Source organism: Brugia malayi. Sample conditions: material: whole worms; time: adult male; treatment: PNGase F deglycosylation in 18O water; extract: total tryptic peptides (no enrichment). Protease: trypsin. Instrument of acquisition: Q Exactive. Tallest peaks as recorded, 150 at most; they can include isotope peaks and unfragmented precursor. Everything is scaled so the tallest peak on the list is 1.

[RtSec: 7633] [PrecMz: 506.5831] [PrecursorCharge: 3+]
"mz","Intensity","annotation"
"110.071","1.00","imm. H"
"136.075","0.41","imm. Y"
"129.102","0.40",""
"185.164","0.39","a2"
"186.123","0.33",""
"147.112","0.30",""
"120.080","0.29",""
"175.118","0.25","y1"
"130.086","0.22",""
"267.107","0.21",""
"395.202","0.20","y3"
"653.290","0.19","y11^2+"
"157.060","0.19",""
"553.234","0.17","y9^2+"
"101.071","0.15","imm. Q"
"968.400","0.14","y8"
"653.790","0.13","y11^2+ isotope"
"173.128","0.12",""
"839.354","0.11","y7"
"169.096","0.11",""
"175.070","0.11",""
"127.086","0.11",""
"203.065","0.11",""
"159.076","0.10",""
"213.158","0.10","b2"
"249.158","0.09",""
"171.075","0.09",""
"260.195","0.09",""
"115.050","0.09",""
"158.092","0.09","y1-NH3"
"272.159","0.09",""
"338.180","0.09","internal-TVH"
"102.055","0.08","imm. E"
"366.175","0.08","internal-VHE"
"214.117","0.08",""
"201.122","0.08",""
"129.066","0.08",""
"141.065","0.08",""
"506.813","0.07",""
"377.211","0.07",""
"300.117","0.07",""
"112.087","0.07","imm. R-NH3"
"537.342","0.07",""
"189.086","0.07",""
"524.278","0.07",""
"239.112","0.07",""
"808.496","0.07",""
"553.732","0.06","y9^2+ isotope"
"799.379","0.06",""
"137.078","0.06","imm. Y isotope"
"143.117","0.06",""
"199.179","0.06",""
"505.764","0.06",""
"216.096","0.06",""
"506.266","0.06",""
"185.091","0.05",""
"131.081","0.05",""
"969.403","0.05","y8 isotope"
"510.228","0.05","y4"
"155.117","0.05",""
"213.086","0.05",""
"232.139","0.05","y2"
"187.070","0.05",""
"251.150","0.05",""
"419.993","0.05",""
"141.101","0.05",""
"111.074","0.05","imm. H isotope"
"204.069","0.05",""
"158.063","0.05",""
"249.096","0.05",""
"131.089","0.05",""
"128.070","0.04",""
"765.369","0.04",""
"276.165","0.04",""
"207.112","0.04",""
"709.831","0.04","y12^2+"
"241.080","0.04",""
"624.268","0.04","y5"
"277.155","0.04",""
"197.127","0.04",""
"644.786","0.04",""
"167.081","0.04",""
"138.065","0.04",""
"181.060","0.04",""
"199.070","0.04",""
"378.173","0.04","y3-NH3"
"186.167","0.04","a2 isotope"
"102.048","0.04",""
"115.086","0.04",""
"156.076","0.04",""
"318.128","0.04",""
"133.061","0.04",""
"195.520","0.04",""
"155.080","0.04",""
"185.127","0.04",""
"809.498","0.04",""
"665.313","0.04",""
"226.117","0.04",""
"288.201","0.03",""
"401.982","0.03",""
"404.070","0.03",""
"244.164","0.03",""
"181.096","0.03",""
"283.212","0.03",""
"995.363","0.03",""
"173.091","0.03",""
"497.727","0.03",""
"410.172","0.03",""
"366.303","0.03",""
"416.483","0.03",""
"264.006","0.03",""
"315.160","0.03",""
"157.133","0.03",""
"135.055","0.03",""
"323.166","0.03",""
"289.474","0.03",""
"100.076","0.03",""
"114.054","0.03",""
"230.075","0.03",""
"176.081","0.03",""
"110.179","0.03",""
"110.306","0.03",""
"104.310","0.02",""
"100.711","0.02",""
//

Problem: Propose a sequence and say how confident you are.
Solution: VITVHESQNDYGR
Confidence: 0.99

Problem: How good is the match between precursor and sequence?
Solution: Using the theoretical m/z of 506.5829, one obtains an error of +0.3 ppm.

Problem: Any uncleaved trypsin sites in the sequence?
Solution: No.